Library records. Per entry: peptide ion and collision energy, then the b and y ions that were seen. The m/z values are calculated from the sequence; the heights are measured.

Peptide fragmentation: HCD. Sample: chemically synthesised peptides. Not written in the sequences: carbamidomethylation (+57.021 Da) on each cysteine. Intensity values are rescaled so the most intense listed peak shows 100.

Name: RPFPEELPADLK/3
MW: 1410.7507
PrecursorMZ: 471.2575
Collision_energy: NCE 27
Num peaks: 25
147.113 2 y1
249.645 1 b4²⁺
254.161 35 b2
260.197 16 y2
272.160 30 y5²⁺
314.166 1 b5²⁺
328.703 3 y6²⁺
375.224 4 y3
378.687 5 b6²⁺
401.230 22 b3
435.229 3 b7²⁺
446.261 5 y4
498.282 1 b4
506.271 5 y9²⁺
543.314 100 y5
579.806 4 y10²⁺
627.325 17 b5
628.332 5 y11²⁺
656.398 10 y6
756.367 75 b6
785.440 8 y7
869.452 11 b7
914.483 2 y8
1011.536 1 y9
1152.568 1 b10

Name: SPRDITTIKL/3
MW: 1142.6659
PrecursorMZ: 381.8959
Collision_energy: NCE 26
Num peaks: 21
132.102 7 y1
171.100 1 b3²⁺
185.092 5 b2
187.144 9 y3²⁺
228.614 49 b4²⁺
237.668 7 y4²⁺
260.197 75 y2
285.156 6 b5²⁺
288.192 5 y5²⁺
335.680 12 b6²⁺
373.281 25 y3
456.220 100 b4
474.329 59 y4
480.298 5 y8²⁺
506.793 6 b9²⁺
528.824 17 y9²⁺
569.304 71 b5
575.376 33 y5
670.352 9 b6
771.400 5 b7
884.484 4 b8

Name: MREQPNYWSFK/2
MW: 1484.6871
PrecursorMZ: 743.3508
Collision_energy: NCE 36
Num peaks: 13
147.113 100 y1
294.181 73 y2
378.677 9 b6²⁺
381.213 59 y3
417.191 13 b3
460.208 28 b7²⁺
545.250 55 b4
567.293 13 y4
756.346 77 b6
919.409 73 b7
941.452 25 y7
1105.488 15 b8
1192.520 38 b9

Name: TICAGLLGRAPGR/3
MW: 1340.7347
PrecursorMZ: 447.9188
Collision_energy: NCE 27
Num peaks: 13
175.119 2 y1
215.139 6 b2
307.180 1 y6²⁺
329.193 3 y3
363.722 1 y7²⁺
375.170 1 b3
400.230 1 y4
420.264 1 y8²⁺
448.775 9 y9²⁺
484.293 14 y10²⁺
564.309 100 y11²⁺
613.353 1 y6
620.851 3 y12²⁺

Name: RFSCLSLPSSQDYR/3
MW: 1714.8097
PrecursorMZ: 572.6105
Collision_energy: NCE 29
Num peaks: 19
175.119 4 y1
276.123 2 b4²⁺
332.665 1 b5²⁺
338.182 30 y2
376.181 9 b6²⁺
391.209 2 b3
426.696 52 y7²⁺
453.209 3 y3
483.238 2 y8²⁺
551.240 21 b4
581.268 4 y4
664.324 11 b5
668.300 14 y5
751.356 36 b6
755.332 25 y6
852.385 100 y7
864.440 38 b7
965.469 3 y8
1052.501 3 y9

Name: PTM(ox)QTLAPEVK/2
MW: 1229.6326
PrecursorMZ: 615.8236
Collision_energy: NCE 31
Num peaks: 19
147.113 25 y1
199.108 27 b2
246.181 53 y2
346.143 15 b3
375.224 4 y3
472.277 100 y4
474.202 16 b4
516.773 13 y9²⁺
543.314 37 y5
567.297 14 y10²⁺
656.398 29 y6
688.333 9 b6
757.445 46 y7
759.371 36 b7
885.504 39 y8
985.466 16 b9
1032.539 28 y9
1084.534 2 b10
1133.587 15 y10

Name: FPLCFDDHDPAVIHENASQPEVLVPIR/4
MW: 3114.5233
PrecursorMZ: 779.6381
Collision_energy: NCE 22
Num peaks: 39
175.119 1 y1
193.132 1 y3²⁺
242.666 1 y4²⁺
245.128 1 b2
299.208 1 y5²⁺
348.742 2 y6²⁺
358.213 1 b3
385.256 17 y3
461.790 59 y8²⁺
484.324 15 y4
516.716 1 b8²⁺
525.819 1 y9²⁺
574.229 11 b9²⁺
597.408 21 y5
657.034 1 y18³⁺
660.297 3 b17³⁺
689.307 5 b18³⁺
696.477 14 y6
707.808 1 b12²⁺
731.993 19 b19³⁺
764.344 2 b20³⁺
764.350 2 b13²⁺
779.405 100 y21³⁺
794.926 1 y14²⁺
807.359 15 b21³⁺
825.519 3 y7
840.381 11 b22³⁺
878.076 4 b23³⁺
911.099 2 b24³⁺
922.572 24 y8
954.423 1 b16²⁺
957.808 2 y25³⁺
985.047 4 y18²⁺
989.941 2 b17²⁺
1033.457 4 b18²⁺
1097.487 29 b19²⁺
1147.451 2 b9
1210.534 4 b21²⁺
1260.068 2 b22²⁺

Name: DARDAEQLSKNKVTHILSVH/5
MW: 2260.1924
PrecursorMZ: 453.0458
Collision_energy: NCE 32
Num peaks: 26
156.077 100 y1
187.071 3 b2
229.603 2 b4²⁺
255.145 5 y2
265.122 2 b5²⁺
284.676 2 y5²⁺
329.643 3 b6²⁺
342.177 9 y3
343.172 6 b3
353.206 7 y6²⁺
403.730 8 y7²⁺
425.923 4 y11³⁺
452.900 2 b12³⁺
454.933 18 y12³⁺
455.261 33 y4
458.199 17 b4
492.628 16 y13³⁺
517.311 4 y9²⁺
529.237 27 b5
565.292 4 b15³⁺
568.345 11 y5
574.333 9 y10²⁺
658.279 19 b6
681.896 6 y12²⁺
786.338 5 b7
806.452 4 y7

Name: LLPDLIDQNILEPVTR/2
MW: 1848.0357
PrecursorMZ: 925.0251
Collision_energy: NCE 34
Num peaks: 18
175.119 35 y1
227.175 17 b2
276.167 14 y2
324.228 5 b3
439.255 32 b4
472.288 100 y4
552.339 7 b5
601.330 24 y5
714.414 37 y6
811.941 9 y14²⁺
827.499 22 y7
941.541 24 y8
1022.552 10 b9
1069.600 29 y9
1184.627 62 y10
1297.711 20 y11
1410.795 9 y12
1622.875 16 y14

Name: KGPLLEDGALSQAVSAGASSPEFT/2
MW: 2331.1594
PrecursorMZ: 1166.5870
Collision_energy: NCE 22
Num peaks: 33
267.134 2 y2
396.261 2 b4
493.229 100 y4
509.345 5 b5
580.261 24 y5
638.387 11 b6
640.846 3 b13²⁺
667.293 13 y6
690.380 4 b14²⁺
738.330 5 y7
753.414 16 b7
795.352 19 y8
797.925 7 b17²⁺
810.436 2 b8
833.444 12 b18²⁺
866.389 12 y9
876.960 4 b19²⁺
881.473 6 b9
920.476 5 b20²⁺
953.421 33 y10
969.002 2 b21²⁺
994.557 9 b10
1033.524 15 b22²⁺
1052.490 5 y11
1081.589 4 b11
1107.058 28 b23²⁺
1123.527 3 y12
1209.647 6 b12
1280.684 5 b13
1338.617 2 y14
1379.753 21 b14
1466.785 4 b15
1537.822 5 b16